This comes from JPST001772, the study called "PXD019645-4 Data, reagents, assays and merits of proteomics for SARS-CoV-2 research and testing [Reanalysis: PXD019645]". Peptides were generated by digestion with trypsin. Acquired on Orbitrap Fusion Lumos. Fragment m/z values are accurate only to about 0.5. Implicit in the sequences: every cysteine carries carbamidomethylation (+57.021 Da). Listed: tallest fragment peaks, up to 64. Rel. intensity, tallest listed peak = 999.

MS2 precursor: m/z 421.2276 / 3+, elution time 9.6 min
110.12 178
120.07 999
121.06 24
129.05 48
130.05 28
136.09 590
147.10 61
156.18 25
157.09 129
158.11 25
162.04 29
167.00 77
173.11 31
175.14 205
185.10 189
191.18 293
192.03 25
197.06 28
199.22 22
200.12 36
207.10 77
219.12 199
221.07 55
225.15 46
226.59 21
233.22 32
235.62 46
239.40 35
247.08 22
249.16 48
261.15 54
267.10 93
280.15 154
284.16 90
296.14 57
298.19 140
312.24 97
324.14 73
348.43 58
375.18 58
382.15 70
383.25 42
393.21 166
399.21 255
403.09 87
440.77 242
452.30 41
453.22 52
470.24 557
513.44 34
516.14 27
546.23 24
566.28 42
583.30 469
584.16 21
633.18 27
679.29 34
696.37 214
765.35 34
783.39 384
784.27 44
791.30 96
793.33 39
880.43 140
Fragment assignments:
175.14	y(1)
312.24	y(2)
399.21	y(3)
200.12	y(3)^2
470.24	y(4)
235.62	y(4)^2
583.30	y(5)
696.37	y(6)
783.39	y(7)
880.43	y(8)
440.77	y(8)^2
219.12	b(2)
566.28	b(5)
679.29	b(6)
157.09	y(1)-18
452.30	y(4)-18
453.22	y(4)-17
191.18	a(2)
110.12	H immonium
120.07	F immonium
136.09	Y immonium
584.16	y(5)+i
784.27	y(7)+i
Possible peptides:
1. FAYPSLLASHR | firm
Theoretical neutral mass: 1260.6615 Da | Intensity explained: 69% | Bonds covered: 9 of 10